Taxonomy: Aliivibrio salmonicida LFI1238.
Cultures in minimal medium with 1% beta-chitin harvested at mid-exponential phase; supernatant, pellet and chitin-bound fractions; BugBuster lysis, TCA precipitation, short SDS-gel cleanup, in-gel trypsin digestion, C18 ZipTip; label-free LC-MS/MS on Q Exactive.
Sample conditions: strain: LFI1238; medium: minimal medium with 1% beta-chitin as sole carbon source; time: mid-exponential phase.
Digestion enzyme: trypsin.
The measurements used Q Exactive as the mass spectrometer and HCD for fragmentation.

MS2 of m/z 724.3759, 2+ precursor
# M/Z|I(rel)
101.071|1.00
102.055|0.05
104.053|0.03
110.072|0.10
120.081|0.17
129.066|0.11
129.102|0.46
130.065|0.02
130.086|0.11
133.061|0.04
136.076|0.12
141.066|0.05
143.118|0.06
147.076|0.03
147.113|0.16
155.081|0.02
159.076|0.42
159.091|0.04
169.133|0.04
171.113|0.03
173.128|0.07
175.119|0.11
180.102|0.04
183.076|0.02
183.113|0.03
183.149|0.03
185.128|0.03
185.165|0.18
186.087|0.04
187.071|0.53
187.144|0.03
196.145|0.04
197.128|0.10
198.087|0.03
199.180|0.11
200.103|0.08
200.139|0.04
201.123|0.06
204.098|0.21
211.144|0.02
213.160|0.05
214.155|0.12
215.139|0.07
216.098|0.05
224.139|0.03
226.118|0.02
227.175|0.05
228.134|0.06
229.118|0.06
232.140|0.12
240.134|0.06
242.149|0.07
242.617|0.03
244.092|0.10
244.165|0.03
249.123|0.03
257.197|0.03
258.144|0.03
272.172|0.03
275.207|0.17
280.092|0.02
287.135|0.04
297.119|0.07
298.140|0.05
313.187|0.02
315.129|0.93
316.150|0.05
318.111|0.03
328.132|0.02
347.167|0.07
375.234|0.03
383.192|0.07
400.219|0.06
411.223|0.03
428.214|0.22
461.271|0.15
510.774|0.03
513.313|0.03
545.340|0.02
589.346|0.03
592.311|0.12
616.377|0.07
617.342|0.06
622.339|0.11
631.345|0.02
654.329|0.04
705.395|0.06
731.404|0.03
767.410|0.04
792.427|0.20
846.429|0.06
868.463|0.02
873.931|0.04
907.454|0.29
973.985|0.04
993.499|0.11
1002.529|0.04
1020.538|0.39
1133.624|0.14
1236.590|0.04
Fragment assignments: 101.071 = imm Q; 315.129 = b3; 187.071 = b2; 129.102 = y1-H2O; 159.076 = a2; 1020.538 = y9; 907.454 = y8; 428.214 = b4; 792.427 = y7; 275.207 = y2; 147.113 = y1; 461.271 = y4; 1133.624 = y10; 592.311 = y5; 214.155 = internal QI-CO; 130.086 = y1-NH3; 622.339 = y11-H2O++; 199.180 = internal II-CO; 200.103 = internal AQ; 297.119 = b3-H2O; 242.149 = internal QI; 173.128 = internal SL-CO; 201.123 = internal SL; 400.219 = a4; 705.395 = y6; 240.134 = internal EK-H2O; 229.118 = internal ID; 102.055 = imm E; 316.150 = internal IDS; 227.175 = internal II; 298.140 = internal IDS-H2O; 287.135 = a3; 1002.529 = y9-H2O; 318.111 = internal MGE; 510.774 = y9++; 257.197 = y2-H2O; 104.053 = imm M; 183.113 = internal SL-H2O; 258.144 = internal EK; 631.345 = y11++; 313.187 = internal AQI
Peptide call: DAQIIDSLMGEKK - 0.99
Formula: C61H106N16O22S
Calculated mass: 1446.7388 Da
Protein match: Polyribonucleotide nucleotidyltransferase (pnp, B6ENE6)
Protein positions: 362-374
Observed mass: 1446.737 Da
Order not fixed by the main ion series: D1-A2, G10-E11